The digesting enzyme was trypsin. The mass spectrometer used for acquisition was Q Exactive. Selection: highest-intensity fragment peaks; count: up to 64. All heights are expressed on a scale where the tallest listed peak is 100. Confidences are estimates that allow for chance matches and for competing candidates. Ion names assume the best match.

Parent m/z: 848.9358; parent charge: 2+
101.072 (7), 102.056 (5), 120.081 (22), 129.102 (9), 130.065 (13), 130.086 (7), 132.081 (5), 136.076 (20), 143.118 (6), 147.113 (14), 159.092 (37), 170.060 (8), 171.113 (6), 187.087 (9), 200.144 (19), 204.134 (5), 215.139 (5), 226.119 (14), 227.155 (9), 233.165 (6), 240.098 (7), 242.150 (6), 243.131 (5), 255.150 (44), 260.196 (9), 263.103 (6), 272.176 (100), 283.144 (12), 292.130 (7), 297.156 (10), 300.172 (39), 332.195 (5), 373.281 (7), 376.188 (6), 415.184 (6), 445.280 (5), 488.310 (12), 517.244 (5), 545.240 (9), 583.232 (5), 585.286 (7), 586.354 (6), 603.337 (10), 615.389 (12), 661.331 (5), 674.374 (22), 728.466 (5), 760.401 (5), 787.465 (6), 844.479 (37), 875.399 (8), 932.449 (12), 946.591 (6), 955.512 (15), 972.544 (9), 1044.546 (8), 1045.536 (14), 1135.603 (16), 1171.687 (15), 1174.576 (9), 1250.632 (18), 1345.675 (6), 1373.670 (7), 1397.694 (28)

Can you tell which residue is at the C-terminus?
The residue is lysine (K).

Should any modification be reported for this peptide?
No, none to report.

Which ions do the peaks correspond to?
147.113 y1, 260.196 y2, 373.281 y3, 488.310 y4, 603.337 y5, 674.374 y6, 787.465 y7, 844.479 y8, 972.544 y9, 1135.603 y10, 1250.632 y11, 1397.694 y12, 300.172 b2, 129.102 y1-H2O, 130.086 y1-NH3, 955.512 y9-NH3, 272.176 a2, 143.118 int(GI-CO), 171.113 int(GI), 242.150 int(GIA), 263.103 int(FD), 292.130 int(YQ), 376.188 int(LFD), 415.184 int(IADD), 101.072 immonium Q, 120.081 immonium F, 136.076 immonium Y, 159.092 immonium W

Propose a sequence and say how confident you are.
WLFDYQGIADDLLK
Match probability: 0.99
Another precursor seems to contribute: FREDIVDGLEQAPQAFIGLLQGK [z=3] - 204.134 y2, 332.195 y3, 445.280 y4, 615.389 y6, 661.331 b5, 728.466 y7, 760.401 b6, 932.449 b8, 1045.536 b9, 1171.687 y11, 1174.576 b10, 1373.670 b12